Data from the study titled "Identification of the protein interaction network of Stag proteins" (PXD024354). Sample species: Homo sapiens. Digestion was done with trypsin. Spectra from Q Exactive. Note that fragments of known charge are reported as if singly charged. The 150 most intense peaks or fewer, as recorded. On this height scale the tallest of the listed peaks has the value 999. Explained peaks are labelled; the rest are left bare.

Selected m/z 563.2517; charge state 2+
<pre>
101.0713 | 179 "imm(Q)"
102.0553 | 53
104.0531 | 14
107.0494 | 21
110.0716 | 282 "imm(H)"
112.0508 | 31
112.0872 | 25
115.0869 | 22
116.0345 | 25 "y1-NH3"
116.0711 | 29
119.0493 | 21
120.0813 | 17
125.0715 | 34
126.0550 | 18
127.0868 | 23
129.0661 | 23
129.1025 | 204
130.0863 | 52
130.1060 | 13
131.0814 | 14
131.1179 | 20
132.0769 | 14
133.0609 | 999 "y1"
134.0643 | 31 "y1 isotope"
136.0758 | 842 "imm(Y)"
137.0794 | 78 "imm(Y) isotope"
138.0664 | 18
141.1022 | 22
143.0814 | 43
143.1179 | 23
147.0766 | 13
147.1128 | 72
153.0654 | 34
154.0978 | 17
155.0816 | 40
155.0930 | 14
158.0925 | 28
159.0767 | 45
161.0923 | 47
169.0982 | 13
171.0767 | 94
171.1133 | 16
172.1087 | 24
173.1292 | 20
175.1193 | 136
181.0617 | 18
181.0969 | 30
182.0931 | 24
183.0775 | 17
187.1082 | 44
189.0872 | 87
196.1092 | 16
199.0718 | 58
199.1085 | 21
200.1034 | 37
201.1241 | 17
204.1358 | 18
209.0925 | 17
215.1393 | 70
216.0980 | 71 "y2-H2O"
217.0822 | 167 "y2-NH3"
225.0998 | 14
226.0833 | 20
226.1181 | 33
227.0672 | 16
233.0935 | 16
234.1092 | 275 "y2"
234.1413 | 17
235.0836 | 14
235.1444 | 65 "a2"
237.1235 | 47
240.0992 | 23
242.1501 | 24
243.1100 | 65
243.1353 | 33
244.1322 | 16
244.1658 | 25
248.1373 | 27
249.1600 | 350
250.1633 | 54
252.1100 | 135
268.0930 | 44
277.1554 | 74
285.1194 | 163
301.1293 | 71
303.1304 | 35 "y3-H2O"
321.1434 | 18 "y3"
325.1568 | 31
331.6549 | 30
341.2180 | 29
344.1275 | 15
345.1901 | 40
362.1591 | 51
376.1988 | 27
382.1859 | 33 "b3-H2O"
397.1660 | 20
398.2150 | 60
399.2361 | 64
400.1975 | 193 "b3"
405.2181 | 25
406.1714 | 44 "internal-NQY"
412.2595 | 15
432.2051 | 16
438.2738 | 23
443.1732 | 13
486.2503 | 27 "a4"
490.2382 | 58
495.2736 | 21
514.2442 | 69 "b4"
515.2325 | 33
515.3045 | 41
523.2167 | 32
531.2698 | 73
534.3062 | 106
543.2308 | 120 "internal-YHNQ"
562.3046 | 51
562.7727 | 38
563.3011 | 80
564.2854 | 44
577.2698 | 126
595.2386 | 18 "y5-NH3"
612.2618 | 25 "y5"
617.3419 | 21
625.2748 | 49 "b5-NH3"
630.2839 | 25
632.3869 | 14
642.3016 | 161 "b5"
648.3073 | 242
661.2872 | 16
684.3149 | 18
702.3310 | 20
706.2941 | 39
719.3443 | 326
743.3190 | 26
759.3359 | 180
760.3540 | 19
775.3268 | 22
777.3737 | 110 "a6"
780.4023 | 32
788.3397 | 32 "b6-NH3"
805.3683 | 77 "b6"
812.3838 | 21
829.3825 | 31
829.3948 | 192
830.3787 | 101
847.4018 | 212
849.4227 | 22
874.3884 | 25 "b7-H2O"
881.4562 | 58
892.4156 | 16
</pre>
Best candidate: VYHNQYSTN
ID confidence: 0.99
PTMs: none | Monoisotopic mass: 1124.4887 Da | Mass error: +0.1 ppm | Share of listed intensity explained: 41% | Bonds covered: 6 of 8 | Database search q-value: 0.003 | Protein: Nucleosome-remodeling factor subunit BPTF (BPTF, Q12830) | Species: Homo sapiens | Neutral mass: 1124.489 Da | Peptide ends: one end was not made by the enzyme | Order not fixed by the main ion series: V1-H3